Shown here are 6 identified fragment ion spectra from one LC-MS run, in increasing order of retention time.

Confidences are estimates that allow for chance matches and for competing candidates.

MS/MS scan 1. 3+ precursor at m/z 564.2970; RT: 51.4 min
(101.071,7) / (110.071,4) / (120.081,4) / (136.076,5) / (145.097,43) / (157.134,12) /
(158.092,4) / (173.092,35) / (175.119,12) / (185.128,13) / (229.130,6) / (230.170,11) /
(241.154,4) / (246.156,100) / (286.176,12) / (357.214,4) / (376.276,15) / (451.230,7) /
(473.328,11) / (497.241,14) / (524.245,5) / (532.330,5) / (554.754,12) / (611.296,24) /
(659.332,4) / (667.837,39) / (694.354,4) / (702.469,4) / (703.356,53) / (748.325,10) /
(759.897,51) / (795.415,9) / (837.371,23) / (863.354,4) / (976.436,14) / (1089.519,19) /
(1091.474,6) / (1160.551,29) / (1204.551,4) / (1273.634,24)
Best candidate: TALALLDRPSEYDAR
Estimated probability: 0.99
Interpreted peaks:
m/z 136.076: imm Y
m/z 145.097: a2
m/z 157.134: internal AL-CO
m/z 158.092: y1-NH3
m/z 173.092: b2
m/z 175.119: y1
m/z 185.128: internal AL
m/z 229.130: y2-NH3
m/z 246.156: y2
m/z 286.176: b3
m/z 357.214: b4
m/z 497.241: y8 2+
m/z 524.245: y4
m/z 554.754: y9 2+
m/z 611.296: y10 2+
m/z 667.837: y11 2+
m/z 694.354: y12-H2O 2+
m/z 703.356: y12 2+
m/z 759.897: y13 2+
m/z 795.415: y14 2+
m/z 837.371: y7
m/z 1091.474: y9-NH3
m/z 1204.551: y10-NH3

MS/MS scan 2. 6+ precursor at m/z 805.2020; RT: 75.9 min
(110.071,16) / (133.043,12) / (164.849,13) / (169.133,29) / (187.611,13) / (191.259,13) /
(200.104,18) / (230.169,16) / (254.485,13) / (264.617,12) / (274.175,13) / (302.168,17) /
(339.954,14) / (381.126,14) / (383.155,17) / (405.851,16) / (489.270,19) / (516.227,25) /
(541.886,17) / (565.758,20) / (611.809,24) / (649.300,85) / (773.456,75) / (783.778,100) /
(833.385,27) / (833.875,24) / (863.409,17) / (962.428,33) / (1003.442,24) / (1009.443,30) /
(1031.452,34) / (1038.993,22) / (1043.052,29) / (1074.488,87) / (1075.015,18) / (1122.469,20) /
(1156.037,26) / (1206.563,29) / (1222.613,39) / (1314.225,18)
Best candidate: [+229.1629]-C[+57.0215]VC[+57.0215]PSEC[+57.0215]VALAQPVC[+57.0215]GSDGHTYASEC[+57.0215]ELHVHAC[+57.0215]THQISLR isolated at M+1
Estimated probability: 0.90
Interpreted peaks:
m/z 110.071: imm H
m/z 133.043: imm C(cam)
m/z 230.169: tag ion
m/z 489.270: b2
m/z 611.809: y10 2+
m/z 649.300: b3
m/z 833.385: b5
m/z 962.428: b6
m/z 1038.993: y17 2+
m/z 1156.037: y19 2+
m/z 1206.563: y20 2+
m/z 1222.613: y10

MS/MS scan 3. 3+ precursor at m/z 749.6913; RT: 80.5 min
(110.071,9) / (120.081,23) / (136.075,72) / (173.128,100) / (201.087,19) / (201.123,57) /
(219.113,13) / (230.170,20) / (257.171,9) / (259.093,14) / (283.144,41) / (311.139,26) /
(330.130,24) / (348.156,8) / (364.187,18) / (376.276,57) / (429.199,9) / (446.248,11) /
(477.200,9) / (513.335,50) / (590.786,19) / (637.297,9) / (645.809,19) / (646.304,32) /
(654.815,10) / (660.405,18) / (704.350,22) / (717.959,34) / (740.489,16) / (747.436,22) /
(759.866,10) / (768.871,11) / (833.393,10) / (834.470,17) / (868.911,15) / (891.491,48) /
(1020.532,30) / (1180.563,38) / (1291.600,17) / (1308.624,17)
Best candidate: TVYFAEEVQC[+57.0215]EGSSFHK[+229.1629]
Estimated probability: 0.99
Interpreted peaks:
m/z 110.071: imm H
m/z 120.081: imm F
m/z 136.075: imm Y
m/z 173.128: a2
m/z 201.087: internal AE
m/z 201.123: b2
m/z 219.113: internal FA
m/z 230.170: tag ion
m/z 257.171: y2 2+
m/z 259.093: internal EE
m/z 283.144: internal YF-CO
m/z 311.139: internal YF
m/z 330.130: internal AEE
m/z 348.156: internal FAE
m/z 364.187: b3
m/z 376.276: y1
m/z 429.199: internal AEEV
m/z 446.248: y6 2+
m/z 477.200: internal FAEE
m/z 513.335: y2
m/z 590.786: y8 2+
m/z 645.809: y9-H2O 2+
m/z 646.304: y9-NH3 2+
m/z 654.815: y9 2+
m/z 660.405: y3
m/z 704.350: y10 2+
m/z 747.436: y4
m/z 759.866: y11-H2O 2+
m/z 768.871: y11 2+
m/z 833.393: y12 2+
m/z 834.470: y5
m/z 868.911: y13 2+
m/z 891.491: y6
m/z 1020.532: y7
m/z 1180.563: y8
m/z 1291.600: y9-NH3
m/z 1308.624: y9

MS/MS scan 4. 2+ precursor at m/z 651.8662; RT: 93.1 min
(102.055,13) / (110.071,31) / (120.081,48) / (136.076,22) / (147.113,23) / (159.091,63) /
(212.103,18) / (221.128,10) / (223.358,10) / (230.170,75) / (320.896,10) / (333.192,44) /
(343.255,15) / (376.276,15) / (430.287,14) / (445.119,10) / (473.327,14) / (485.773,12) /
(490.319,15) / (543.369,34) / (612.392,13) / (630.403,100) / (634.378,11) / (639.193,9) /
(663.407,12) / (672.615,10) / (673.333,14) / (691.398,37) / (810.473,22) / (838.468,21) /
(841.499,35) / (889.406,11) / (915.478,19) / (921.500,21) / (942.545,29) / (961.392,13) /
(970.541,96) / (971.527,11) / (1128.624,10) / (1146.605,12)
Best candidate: [+229.1629]-LLSSPQN[+0.9840]ASR
Estimated probability: 0.90
Interpreted peaks:
m/z 230.170: tag ion
m/z 333.192: y3
m/z 343.255: b1
m/z 543.369: b3
m/z 612.392: b4-H2O
m/z 630.403: b4
m/z 673.333: y6
m/z 942.545: a7
m/z 970.541: b7
m/z 1128.624: b9

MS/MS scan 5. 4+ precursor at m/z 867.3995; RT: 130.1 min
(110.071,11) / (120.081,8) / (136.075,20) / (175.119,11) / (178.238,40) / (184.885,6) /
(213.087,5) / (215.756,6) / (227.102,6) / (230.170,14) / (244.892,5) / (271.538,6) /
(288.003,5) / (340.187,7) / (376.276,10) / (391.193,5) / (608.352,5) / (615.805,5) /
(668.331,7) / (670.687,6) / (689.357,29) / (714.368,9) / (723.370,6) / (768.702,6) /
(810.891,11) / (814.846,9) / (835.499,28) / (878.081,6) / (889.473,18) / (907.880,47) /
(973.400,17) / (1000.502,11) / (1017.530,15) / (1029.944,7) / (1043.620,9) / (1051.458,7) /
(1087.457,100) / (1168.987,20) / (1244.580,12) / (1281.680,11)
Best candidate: TRPGC[+57.0215]EQEAAC[+57.0215]RPDADMLDYLQSLGQISER
Estimated probability: 0.90
Interpreted peaks:
m/z 136.075: imm Y
m/z 175.119: y1
m/z 213.087: internal PD
m/z 391.193: y3
m/z 689.357: y6
m/z 814.846: b14 2+
m/z 889.473: y8
m/z 907.880: b16 2+
m/z 973.400: b17 2+
m/z 1000.502: y9-NH3
m/z 1017.530: y9
m/z 1029.944: b18 2+
m/z 1087.457: b19 2+
m/z 1168.987: b20 2+

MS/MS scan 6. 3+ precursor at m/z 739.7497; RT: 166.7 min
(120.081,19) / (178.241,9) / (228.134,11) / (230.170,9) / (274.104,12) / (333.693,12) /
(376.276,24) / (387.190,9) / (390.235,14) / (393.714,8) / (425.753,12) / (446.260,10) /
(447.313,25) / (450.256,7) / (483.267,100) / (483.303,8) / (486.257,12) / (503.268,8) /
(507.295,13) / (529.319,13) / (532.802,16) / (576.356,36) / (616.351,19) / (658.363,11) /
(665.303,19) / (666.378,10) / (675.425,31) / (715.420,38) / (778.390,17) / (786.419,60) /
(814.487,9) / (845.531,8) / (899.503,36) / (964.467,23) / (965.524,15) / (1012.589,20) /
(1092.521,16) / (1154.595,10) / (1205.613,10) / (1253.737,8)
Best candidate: SGELVVQALEQFAAVVEAK[+229.1629]
Estimated probability: 0.99
Interpreted peaks:
m/z 120.081: imm F
m/z 230.170: tag ion
m/z 274.104: b3
m/z 376.276: y1
m/z 387.190: b4
m/z 447.313: y2
m/z 486.257: b5
m/z 576.356: y3
m/z 675.425: y4
m/z 845.531: y6

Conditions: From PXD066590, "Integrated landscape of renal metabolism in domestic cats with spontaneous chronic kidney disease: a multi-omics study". Sample origin: Felis catus. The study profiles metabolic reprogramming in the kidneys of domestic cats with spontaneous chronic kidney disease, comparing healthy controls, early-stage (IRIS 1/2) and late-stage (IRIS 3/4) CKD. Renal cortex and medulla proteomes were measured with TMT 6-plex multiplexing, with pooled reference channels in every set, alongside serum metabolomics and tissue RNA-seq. Digest: trypsin. The spectra were recorded on Orbitrap Fusion Lumos.